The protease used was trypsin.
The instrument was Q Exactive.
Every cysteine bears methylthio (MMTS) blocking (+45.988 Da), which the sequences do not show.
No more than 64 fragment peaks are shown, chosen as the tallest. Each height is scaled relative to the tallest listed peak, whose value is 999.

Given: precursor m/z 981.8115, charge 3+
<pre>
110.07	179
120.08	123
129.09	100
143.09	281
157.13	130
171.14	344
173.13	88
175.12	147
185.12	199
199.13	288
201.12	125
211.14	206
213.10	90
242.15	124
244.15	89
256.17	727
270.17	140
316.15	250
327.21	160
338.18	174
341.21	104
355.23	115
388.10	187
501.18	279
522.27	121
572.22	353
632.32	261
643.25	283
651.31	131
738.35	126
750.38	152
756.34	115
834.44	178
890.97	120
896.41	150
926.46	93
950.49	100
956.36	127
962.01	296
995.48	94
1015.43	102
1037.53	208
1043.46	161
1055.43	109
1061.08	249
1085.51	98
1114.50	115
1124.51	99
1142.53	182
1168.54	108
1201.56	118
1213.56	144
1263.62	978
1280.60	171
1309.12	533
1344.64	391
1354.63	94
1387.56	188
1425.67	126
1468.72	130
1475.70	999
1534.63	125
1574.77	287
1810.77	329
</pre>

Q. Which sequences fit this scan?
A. AALAGGTTMIMDHVVPDPESSLVEAFER - almost certain, 99%

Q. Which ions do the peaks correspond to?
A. 175.12: y1; 522.27: y4; 651.31: y5; 750.38: y6; 950.49: y8; 1037.53: y9; 1263.62: y11; 632.32: y11 2+; 1475.70: y13; 738.35: y13 2+; 1574.77: y14; 1201.56: y21 2+; 1280.60: y23 2+; 1309.12: y24 2+; 1344.64: y25 2+; 256.17: b3; 1468.72: b15; 1142.53: y20-NH3 2+; 173.13: internal-SL-CO; 201.12: internal-SL; 110.07: Imm-H; 120.08: Imm-F